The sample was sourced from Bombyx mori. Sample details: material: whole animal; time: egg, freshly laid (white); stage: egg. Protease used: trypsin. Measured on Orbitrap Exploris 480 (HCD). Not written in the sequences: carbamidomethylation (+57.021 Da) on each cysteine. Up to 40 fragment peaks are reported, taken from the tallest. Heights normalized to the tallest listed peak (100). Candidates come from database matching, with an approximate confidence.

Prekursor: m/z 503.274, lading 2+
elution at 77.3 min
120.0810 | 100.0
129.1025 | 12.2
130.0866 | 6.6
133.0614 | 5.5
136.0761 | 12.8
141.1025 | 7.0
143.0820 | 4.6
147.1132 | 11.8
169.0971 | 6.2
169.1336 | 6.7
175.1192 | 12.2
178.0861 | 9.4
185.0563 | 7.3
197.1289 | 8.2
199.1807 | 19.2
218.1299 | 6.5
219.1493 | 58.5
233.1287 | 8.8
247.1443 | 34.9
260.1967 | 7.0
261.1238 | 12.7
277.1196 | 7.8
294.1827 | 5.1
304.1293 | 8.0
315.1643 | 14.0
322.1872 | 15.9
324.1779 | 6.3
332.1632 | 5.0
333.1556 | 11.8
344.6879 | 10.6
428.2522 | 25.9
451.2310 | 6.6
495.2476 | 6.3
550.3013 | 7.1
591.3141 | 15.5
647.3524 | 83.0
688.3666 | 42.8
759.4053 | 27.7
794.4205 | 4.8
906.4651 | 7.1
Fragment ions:
120.0810	imm F
219.1493	a2
688.3666	y6
247.1443	b2
759.4053	y7
428.2522	y4
591.3141	y5
315.1643	y3
136.0761	imm Y
261.1238	internal PY
129.1025	y1-H2O
147.1132	y1
344.6879	y6(2+)
233.1287	internal PY-CO
906.4651	y8
141.1025	internal AP-CO
130.0866	y1-NH3
169.0971	internal AP
332.1632	internal APY
Potential peptides:
* VFAPYLE[Dehydrated]GK [probable, 85%]
Modifications: dehydration on E7 | Calculated monoisotopic mass: 1004.5331 Da | Backbone bonds with an ion: 7 of 8 | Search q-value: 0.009 | Neutral mass: 1004.533 Da